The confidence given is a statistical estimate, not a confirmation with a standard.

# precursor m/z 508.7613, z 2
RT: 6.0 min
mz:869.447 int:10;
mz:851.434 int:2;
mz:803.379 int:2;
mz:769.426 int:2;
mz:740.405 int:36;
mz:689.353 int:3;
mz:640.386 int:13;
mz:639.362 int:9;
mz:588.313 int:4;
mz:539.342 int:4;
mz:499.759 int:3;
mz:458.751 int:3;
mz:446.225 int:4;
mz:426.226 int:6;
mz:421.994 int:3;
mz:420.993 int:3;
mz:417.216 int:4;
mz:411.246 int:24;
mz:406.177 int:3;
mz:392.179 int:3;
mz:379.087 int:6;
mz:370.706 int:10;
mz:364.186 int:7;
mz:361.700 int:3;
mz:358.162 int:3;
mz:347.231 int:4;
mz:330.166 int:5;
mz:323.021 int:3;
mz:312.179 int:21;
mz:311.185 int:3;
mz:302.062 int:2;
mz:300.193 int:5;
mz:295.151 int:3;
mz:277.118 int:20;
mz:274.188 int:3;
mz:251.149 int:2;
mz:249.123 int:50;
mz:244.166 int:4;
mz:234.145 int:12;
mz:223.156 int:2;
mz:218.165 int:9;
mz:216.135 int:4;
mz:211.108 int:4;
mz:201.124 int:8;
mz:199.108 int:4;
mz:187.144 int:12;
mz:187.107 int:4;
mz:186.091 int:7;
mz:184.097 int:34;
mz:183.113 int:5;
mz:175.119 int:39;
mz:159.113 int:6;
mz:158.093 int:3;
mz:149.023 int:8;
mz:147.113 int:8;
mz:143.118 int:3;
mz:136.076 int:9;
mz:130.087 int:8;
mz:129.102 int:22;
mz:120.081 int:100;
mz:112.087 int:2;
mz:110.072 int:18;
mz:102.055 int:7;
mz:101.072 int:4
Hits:
1) FETK[Succinyl]VHR	99%
Molecular formula: C45H69N13O14; Mass error: -0.6 ppm; Bonds covered: 6 of 6; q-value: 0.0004; Protein: Synaptotagmin-1 (Syt1, P46096); Residues: 193-199; Organism: Mus musculus; Neutral mass: 1015.508 Da; Stretches of unproven order: none
Marked peaks:
mz:869.447 int:10 [y6];
mz:851.434 int:2 [y6-H2O];
mz:803.379 int:2 [n/a];
mz:769.426 int:2 [n/a];
mz:740.405 int:36 [y5];
mz:689.353 int:3 [n/a];
mz:640.386 int:13 [n/a];
mz:639.362 int:9 [y4];
mz:588.313 int:4 [n/a];
mz:539.342 int:4 [n/a];
mz:499.759 int:3 [prec-H2O²⁺];
mz:458.751 int:3 [n/a];
mz:446.225 int:4 [n/a];
mz:426.226 int:6 [y6-H2O²⁺];
mz:421.994 int:3 [n/a];
mz:420.993 int:3 [n/a];
mz:417.216 int:4 [n/a];
mz:411.246 int:24 [y3];
mz:406.177 int:3 [n/a];
mz:392.179 int:3 [n/a];
mz:379.087 int:6 [n/a];
mz:370.706 int:10 [y5²⁺];
mz:364.186 int:7 [n/a];
mz:361.700 int:3 [y5-H2O²⁺];
mz:358.162 int:3 [n/a];
mz:347.231 int:4 [n/a];
mz:330.166 int:5 [internal TK[Succinyl]];
mz:323.021 int:3 [n/a];
mz:312.179 int:21 [y2];
mz:311.185 int:3 [n/a];
mz:302.062 int:2 [n/a];
mz:300.193 int:5 [n/a];
mz:295.151 int:3 [y2-NH3];
mz:277.118 int:20 [b2];
mz:274.188 int:3 [n/a];
mz:251.149 int:2 [n/a];
mz:249.123 int:50 [a2];
mz:244.166 int:4 [n/a];
mz:234.145 int:12 [n/a];
mz:223.156 int:2 [n/a];
mz:218.165 int:9 [n/a];
mz:216.135 int:4 [n/a];
mz:211.108 int:4 [n/a];
mz:201.124 int:8 [n/a];
mz:199.108 int:4 [n/a];
mz:187.144 int:12 [n/a];
mz:187.107 int:4 [n/a];
mz:186.091 int:7 [n/a];
mz:184.097 int:34 [n/a];
mz:183.113 int:5 [n/a];
mz:175.119 int:39 [y1];
mz:159.113 int:6 [n/a];
mz:158.093 int:3 [y1-NH3];
mz:149.023 int:8 [n/a];
mz:147.113 int:8 [n/a];
mz:143.118 int:3 [n/a];
mz:136.076 int:9 [n/a];
mz:130.087 int:8 [n/a];
mz:129.102 int:22 [n/a];
mz:120.081 int:100 [immonium F];
mz:112.087 int:2 [immonium R-NH3];
mz:110.072 int:18 [immonium H];
mz:102.055 int:7 [immonium E];
mz:101.072 int:4 [n/a]

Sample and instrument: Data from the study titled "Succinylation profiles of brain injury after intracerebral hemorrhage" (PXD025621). organism=Mus musculus. Conditions of this sample: strain: C57BL/6; material: brain tissue; treatment: sham (saline injection); time: 3 days after surgery; extract: succinyllysine-enriched peptides. Digestion protease: trypsin. Recorded with HCD fragmentation (instrument: Q Exactive HF).